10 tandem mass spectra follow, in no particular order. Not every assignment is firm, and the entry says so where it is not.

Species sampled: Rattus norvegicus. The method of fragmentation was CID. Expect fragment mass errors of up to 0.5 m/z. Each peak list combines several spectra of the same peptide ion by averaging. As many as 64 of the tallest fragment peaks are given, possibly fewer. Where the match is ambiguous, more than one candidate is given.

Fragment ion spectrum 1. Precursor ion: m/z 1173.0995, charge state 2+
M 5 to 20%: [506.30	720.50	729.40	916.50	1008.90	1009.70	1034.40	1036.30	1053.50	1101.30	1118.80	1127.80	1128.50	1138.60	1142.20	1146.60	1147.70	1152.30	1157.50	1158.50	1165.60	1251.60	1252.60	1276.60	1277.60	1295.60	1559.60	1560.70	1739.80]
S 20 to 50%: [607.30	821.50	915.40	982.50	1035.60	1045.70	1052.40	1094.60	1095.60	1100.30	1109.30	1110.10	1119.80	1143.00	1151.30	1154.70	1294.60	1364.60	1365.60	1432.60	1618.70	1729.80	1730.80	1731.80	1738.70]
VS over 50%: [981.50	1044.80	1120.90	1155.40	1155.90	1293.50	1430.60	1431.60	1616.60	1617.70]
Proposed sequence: KEATSVLGEHQALC[Carbamidomethyl]TITSFPR [99%]
Fragment matches: 506.30 (y4); 607.30 (y5 +T); 720.50 (y6 +I); 821.50 (y7 +T); 981.50 (y8 +C[Carbamidomethyl]); 1094.60 (y9 +L); 1165.60 (y10 +A); 1293.50 (y11 +Q); 1430.60 (y12 +H); 1559.60 (y13 +E); 1616.60 (y14 +G); 1729.80 (y15 +L); 1008.90 (y18²⁺ +TSV); 1044.80 (y19²⁺ +A); 1109.30 (y20²⁺ +E); 729.40 (b7); 915.40 (b9 +GE); 1052.40 (b10 +H); 1251.60 (b12 +QA); 1364.60 (b13 +L); 1738.70 (b16 +C[Carbamidomethyl]TI); 1276.60 (y11-NH3); 1034.40 (b10-H2O); 1035.60 (y19-H2O²⁺ or b10-NH3); 916.50 (b9 isotope); 982.50 (y8 isotope); 1053.50 (b10 isotope); 1095.60 (y9 isotope); 1252.60 (b12 isotope); 1277.60 (y11-NH3 isotope); 1294.60 (y11 isotope); 1365.60 (b13 isotope); 1431.60 (y12 isotope); 1560.70 (y13 isotope); 1617.70 (y14 isotope); 1730.80 (y15 isotope); 1739.80 (b16 isotope)

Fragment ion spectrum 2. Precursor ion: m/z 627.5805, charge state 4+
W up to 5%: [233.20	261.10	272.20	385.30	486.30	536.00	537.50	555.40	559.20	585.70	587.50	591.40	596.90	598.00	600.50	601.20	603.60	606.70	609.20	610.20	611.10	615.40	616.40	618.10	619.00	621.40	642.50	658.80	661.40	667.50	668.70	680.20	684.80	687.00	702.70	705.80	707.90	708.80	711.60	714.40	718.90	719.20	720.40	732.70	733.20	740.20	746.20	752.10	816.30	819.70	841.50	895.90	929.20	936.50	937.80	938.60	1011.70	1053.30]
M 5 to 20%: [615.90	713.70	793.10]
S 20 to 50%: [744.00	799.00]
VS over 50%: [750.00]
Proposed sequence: LFDELVVDKDLFHCLSFTIPR [99%]
Fragment matches: 272.20 (y2 +PR); 486.30 (y4 +TI); 720.40 (y6 +SF); 667.50 (y11²⁺); 750.00 (y19³⁺); 799.00 (y20³⁺ +F); 261.10 (b2 +LF); 618.10 (b5 +DEL); 615.40 (y5-H2O); 744.00 (y19-H2O³⁺); 233.20 (a2)

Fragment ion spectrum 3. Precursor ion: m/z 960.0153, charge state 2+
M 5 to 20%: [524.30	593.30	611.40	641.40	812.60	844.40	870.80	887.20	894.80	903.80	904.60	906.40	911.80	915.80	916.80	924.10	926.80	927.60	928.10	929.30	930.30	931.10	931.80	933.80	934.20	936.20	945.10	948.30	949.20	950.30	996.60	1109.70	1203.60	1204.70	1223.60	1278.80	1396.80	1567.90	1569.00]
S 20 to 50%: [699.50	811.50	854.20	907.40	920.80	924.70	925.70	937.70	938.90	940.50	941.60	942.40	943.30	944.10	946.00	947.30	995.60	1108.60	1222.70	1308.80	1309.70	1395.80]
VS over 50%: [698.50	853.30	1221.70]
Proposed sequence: LTHGDSPSEALIGPLGQVK [99%]
Fragment matches: 641.40 (y6); 698.50 (y7 +G); 811.50 (y8 +I); 924.70 (y9 +L); 1308.80 (y13); 1395.80 (y14 +S); 1567.90 (y16 +GD); 853.30 (y17²⁺ +H); 524.30 (b5); 611.40 (b6 +S); 1108.60 (b11); 1221.70 (b12 +I); 1278.80 (b13 +G); 887.20 (b18²⁺); 593.30 (b6-H2O); 906.40 (b9-H2O); 1203.60 (b12-H2O); 995.60 (y10 or b10); 699.50 (y7 isotope); 812.60 (y8 isotope); 925.70 (y9 isotope); 1109.70 (b11 isotope); 1204.70 (b12-H2O isotope); 1222.70 (b12 isotope); 1309.70 (y13 isotope); 1396.80 (y14 isotope); 1569.00 (y16 isotope)

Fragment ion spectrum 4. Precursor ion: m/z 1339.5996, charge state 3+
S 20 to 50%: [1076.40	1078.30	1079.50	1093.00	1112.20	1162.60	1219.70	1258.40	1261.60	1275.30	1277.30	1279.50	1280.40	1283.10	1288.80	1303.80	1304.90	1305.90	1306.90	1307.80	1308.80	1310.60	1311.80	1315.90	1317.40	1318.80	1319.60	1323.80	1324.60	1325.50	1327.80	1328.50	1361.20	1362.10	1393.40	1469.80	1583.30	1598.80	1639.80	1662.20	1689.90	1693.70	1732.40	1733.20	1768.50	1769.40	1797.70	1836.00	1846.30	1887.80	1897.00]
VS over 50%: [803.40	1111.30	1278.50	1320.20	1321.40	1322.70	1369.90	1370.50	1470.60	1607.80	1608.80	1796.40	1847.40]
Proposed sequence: HSTGVASVLNLC[Carbamidomethyl]EVLLHDC[Carbamidomethyl]DAC[Carbamidomethyl]ATDAEC[Carbamidomethyl]DSIQQATR [90%]
Fragment matches: 803.40 (y7); 1078.30 (y9 +C[Carbamidomethyl]D); 1278.50 (y11 +AE); 1393.40 (y12 +D); 1796.40 (y16); 1162.60 (y20²⁺); 1275.30 (y22²⁺ +LL); 1325.50 (y23²⁺ +V); 1469.80 (y25²⁺ +C[Carbamidomethyl]E); 1583.30 (y27²⁺ +NL); 1639.80 (y28²⁺ +L); 1733.20 (y30²⁺ +SV); 1768.50 (y31²⁺ +A); 1846.30 (y33²⁺ +GV); 1897.00 (y34²⁺ +T); 1693.70 (b16); 1111.30 (b20²⁺); 1369.90 (b25²⁺); 1470.60 (b27²⁺ +AE); 1607.80 (b29²⁺ +C[Carbamidomethyl]D); 1836.00 (b33²⁺); 1361.20 (b25-H2O²⁺); 1598.80 (b29-H2O²⁺); 1279.50 (y11 isotope)

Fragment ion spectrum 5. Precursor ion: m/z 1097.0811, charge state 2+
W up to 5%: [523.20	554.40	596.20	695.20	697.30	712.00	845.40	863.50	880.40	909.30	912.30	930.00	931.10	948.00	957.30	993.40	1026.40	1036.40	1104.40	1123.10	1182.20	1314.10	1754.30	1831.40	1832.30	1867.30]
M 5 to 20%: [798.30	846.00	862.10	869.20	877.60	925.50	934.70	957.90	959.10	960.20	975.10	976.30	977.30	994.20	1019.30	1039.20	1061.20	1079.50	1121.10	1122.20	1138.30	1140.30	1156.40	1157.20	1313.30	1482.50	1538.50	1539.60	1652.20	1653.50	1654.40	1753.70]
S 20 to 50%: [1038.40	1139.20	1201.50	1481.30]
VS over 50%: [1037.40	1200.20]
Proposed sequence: NLVLTNGPALYPAATTSFSQK [99%]
Fragment matches: 596.20 (y5); 697.30 (y6 +T); 798.30 (y7 +T); 869.20 (y8 +A); 1037.40 (y10 +PA); 1200.20 (y11 +Y); 1313.30 (y12 +L); 1481.30 (y14 +PA); 1538.50 (y15 +G); 1753.70 (y17 +TN); 712.00 (b7); 880.40 (b9 +PA); 993.40 (b10 +L); 1156.40 (b11 +Y); 1019.30 (y10-H2O); 1182.20 (y11-H2O); 523.20 (b5-H2O); 695.20 (b7-NH3); 862.10 (b9-H2O); 976.30 (b10-NH3); 1138.30 (b11-H2O); 1139.20 (b11-NH3); 977.30 (b10-NH3 isotope); 1038.40 (y10 isotope); 1140.30 (b11-NH3 isotope); 1482.50 (y14 isotope); 1539.60 (y15 isotope)

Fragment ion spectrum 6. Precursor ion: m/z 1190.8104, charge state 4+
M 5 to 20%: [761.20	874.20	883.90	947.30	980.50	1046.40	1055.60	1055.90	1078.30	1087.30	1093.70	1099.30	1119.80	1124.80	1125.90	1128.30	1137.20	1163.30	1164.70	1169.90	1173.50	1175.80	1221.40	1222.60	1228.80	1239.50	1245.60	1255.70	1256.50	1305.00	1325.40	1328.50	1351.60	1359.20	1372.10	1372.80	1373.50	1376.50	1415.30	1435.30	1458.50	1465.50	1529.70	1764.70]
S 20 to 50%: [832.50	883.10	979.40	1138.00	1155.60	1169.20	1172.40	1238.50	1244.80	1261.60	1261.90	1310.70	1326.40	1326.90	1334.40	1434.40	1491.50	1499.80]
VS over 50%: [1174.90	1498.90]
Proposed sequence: ISHPESEDLGFLYGTILTDGKDVYSEEPTTNIC[Carbamidomethyl]VFADEQVDR [90%]
Fragment matches: 761.20 (y6); 832.50 (y7 +A); 979.40 (y8 +F); 1078.30 (y9 +V); 1238.50 (y10 +C[Carbamidomethyl]); 1351.60 (y11 +I); 1465.50 (y12 +N); 1764.70 (y15 +PTT); 883.10 (y15²⁺); 1055.60 (y18²⁺ +SEE); 1325.40 (b12); 1138.00 (b21²⁺); 1244.80 (b23²⁺ +DV); 1326.40 (b24²⁺ +Y); 1434.40 (b26²⁺ +SE); 1498.90 (b27²⁺ +E); 1099.30 (b30³⁺ +PTT); 1174.90 (b32³⁺ +NI); 1221.40 (y10-NH3); 980.50 (y8 isotope); 1239.50 (y10 isotope)

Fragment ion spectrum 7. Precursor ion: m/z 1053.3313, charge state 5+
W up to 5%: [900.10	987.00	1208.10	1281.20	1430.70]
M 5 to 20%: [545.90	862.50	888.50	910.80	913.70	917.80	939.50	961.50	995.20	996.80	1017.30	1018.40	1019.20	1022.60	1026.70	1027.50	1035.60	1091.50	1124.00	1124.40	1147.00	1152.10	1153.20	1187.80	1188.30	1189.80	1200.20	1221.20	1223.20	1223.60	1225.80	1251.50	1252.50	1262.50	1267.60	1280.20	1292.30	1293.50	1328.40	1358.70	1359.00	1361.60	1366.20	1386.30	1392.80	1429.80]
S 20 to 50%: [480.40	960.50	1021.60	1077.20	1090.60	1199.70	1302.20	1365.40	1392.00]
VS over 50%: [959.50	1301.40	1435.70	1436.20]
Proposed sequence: IVAIGTSDLDKTQLEQLYQWAQVKPNSNQVNLASC[Carbamidomethyl]C[Carbamidomethyl]VMPPDLTAFAK [90%]
Fragment matches: 862.50 (y8); 959.50 (y9 +P); 480.40 (y9²⁺); 1090.60 (y10 +M); 545.90 (y10²⁺); 1189.80 (y11 +V); 1267.60 (y23²⁺); 913.70 (b17²⁺); 995.20 (b18²⁺ +Y); 1152.10 (b20²⁺ +QW); 1187.80 (b21²⁺ +A); 1251.50 (b22²⁺ +Q); 1301.40 (b23²⁺ +V); 1365.40 (b24²⁺ +K); 1124.00 (b30³⁺); 1199.70 (b32³⁺ +NL); 1223.20 (b33³⁺ +A); 1392.00 (b37³⁺); 1435.70 (b38³⁺ +M); 960.50 (y9 isotope); 1091.50 (y10 isotope)

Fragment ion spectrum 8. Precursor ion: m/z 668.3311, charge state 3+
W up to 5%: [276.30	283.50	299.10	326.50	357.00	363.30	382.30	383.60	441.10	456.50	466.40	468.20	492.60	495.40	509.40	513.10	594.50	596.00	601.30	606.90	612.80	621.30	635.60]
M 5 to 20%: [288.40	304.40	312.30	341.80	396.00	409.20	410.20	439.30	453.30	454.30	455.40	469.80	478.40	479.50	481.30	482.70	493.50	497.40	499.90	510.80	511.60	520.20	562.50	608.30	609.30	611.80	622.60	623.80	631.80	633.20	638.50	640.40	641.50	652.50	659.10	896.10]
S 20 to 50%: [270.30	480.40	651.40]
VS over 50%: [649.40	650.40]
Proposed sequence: LRPSTNSSALASDPSTENR [45%]
Fragment matches: 453.30 (y8²⁺); 270.30 (b2 +LR); 650.40 (b13²⁺)

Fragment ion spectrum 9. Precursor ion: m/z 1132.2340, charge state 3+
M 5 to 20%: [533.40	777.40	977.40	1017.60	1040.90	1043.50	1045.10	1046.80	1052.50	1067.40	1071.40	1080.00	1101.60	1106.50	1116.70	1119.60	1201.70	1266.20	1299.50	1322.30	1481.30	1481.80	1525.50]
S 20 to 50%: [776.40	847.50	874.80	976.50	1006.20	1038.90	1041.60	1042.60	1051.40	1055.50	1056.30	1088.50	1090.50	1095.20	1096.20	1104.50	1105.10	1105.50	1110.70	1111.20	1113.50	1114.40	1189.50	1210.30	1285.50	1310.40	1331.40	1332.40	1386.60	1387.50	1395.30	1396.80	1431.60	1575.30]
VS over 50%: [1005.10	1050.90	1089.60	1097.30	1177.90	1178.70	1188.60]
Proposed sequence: GQYQEKPPLPFTPGM[Oxidation]EFSGVVLEAGADVSTVK [90%]
Fragment matches: 533.40 (y5); 776.40 (y8 +GAD); 847.50 (y9 +A); 976.50 (y10 +E); 1089.60 (y11 +L); 1188.60 (y12 +V); 1005.10 (y20²⁺); 1055.50 (y21²⁺ +T); 1177.90 (y23²⁺ +PF); 1331.40 (y26²⁺ +PPL); 1395.30 (y27²⁺ +K); 1113.50 (y31³⁺); 1041.60 (b9); 1104.50 (b20²⁺); 1210.30 (b22²⁺ +VL); 1310.40 (b24²⁺ +EA); 1481.30 (b28²⁺); 1575.30 (b30²⁺ +ST); 1322.30 (y26-H2O²⁺); 1095.20 (b20-H2O²⁺); 1431.60 (b27²⁺ or y15); 777.40 (y8 isotope); 977.40 (y10 isotope); 1090.50 (y11 isotope); 1189.50 (y12 isotope)

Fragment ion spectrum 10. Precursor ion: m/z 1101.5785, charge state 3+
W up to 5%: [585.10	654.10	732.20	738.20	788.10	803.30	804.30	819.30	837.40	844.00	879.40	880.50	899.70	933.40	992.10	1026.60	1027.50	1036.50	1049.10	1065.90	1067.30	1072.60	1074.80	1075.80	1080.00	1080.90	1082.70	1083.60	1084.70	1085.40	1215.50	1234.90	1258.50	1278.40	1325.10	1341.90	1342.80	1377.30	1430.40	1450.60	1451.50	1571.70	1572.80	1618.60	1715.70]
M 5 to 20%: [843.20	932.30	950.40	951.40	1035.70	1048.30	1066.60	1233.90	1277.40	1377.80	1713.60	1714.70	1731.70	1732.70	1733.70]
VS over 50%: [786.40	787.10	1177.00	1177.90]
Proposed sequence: IAAFFAESLPSVSGQIIPPAGYFSQVAEHIR [99%]
Fragment matches: 1571.70 (y14); 786.40 (y14²⁺); 843.20 (y15²⁺ +I); 899.70 (y16²⁺ +I); 992.10 (y18²⁺ +GQ); 1035.70 (y19²⁺ +S); 1177.00 (y22²⁺ +PSV); 1233.90 (y23²⁺ +L); 1277.40 (y24²⁺ +S); 1341.90 (y25²⁺ +E); 1377.30 (y26²⁺ +A); 1450.60 (y27²⁺ +F); 837.40 (b8); 950.40 (b9 +L); 1618.60 (b16); 1731.70 (b17 +I); 732.20 (b7-H2O); 819.30 (b8-H2O); 951.40 (b9 isotope); 1572.80 (y14 isotope); 1732.70 (b17 isotope)